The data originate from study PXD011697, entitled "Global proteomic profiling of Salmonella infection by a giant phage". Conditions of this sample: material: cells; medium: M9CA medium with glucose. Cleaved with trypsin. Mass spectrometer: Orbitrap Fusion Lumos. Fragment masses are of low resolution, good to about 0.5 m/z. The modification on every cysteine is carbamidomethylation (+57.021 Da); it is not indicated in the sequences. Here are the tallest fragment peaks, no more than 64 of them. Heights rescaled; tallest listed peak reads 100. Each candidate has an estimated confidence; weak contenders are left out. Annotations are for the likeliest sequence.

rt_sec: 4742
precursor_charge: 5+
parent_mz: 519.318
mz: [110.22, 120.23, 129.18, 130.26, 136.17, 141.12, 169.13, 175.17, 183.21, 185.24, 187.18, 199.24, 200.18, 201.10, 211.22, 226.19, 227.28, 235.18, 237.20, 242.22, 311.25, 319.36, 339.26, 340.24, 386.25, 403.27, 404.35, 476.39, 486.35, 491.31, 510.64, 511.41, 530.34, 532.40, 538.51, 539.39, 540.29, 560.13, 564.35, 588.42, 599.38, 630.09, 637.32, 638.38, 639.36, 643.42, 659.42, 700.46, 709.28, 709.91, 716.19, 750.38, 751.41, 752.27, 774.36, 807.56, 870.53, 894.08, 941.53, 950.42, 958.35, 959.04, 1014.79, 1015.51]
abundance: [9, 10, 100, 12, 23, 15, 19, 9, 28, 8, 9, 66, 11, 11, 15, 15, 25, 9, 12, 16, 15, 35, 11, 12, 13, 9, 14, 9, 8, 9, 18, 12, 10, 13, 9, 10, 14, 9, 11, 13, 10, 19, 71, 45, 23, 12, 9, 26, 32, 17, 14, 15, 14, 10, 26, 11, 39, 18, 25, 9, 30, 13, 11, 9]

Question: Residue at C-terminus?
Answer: Lysine, i.e. K.

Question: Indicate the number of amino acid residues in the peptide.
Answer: The peptide has 23 residues.

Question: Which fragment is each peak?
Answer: y3 +QQK = 403.27 | y4 +H = 540.29 | y5 +P = 637.32 | y5^2 = 319.36 | y6 +L = 750.38 | y8 +TV = 950.42 | y17^2 = 958.35 | y18^2 +L = 1014.79 | y19^3 +P = 709.28 | b2 +LL = 227.28 | b3 +L = 340.24 | b7 = 807.56 | b7^2 = 404.35 | b13^2 = 716.19 | y1-H2O = 129.18 | a2 = 199.24 | immonium H = 110.22

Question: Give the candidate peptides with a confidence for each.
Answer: LLLKPLEGIERPALVTVLPHQQK
Match probability: 99%